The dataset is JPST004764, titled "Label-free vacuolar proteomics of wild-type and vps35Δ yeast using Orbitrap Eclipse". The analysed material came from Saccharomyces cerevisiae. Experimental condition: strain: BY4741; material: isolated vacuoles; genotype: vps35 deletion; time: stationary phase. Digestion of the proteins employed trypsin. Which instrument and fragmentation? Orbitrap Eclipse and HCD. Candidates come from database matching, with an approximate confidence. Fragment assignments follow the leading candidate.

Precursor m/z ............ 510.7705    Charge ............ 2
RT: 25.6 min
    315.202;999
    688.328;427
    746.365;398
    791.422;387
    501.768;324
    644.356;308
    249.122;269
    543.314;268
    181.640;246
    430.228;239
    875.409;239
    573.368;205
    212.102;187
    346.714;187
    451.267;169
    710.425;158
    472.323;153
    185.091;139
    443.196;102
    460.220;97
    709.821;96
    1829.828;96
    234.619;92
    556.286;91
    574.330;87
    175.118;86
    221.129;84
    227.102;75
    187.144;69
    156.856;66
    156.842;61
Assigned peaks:
212.102	b2-H2O
221.129	internal TF-CO
249.122	internal TF
315.202	y3
430.228	y4
460.220	b4-H2O
501.768	parent-H2O^2
543.314	y5
644.356	y6
688.328	b6-H2O
791.422	y7
Rank 1: QTFTIDPAK
How sure: 0.99
Formula: C46H73N11O15; Calculated mass: 1019.5288 Da; Protein: BEM1-interacting protein 1 (BOI1, P38041); Protein's organism: Saccharomyces cerevisiae; Observed mass: 1019.526 Da; Order taken from the database: Q1-T2, P7-K9